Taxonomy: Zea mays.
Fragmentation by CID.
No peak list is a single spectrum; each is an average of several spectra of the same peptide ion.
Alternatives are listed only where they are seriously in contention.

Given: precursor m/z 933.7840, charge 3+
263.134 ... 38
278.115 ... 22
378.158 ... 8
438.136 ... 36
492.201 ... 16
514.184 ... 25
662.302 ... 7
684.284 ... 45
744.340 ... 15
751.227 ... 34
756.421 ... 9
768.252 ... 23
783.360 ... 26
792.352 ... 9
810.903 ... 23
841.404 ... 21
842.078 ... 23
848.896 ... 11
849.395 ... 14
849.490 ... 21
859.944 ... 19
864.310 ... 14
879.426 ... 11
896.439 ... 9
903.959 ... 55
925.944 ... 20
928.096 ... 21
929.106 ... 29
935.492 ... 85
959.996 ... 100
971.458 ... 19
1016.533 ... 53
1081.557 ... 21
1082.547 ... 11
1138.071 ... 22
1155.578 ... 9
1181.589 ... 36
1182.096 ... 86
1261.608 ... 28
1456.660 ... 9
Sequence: YNC(cam)SNEILSVSAMLSAPNC(cam)FLRPR (90%)
Monoisotopic mass: 2798.3302 Da | Bonds covered: 7 of 23 | Residues whose order the peaks leave open: N5-E6, L8-S9, V10-R24
Marked peaks:
ion	m/z
b2	278.115
b3	438.136
b6-NH3	751.227
b6	768.252
y22 3+	841.404
y15 2+	859.944
b7-NH3	864.310
y23 3+	879.426
p-NH3 3+	928.096
y17 2+	959.996
y18 2+	1016.533
y20 2+	1138.071
y21 2+	1181.589
y21 2+ 13C	1182.096
y22 2+	1261.608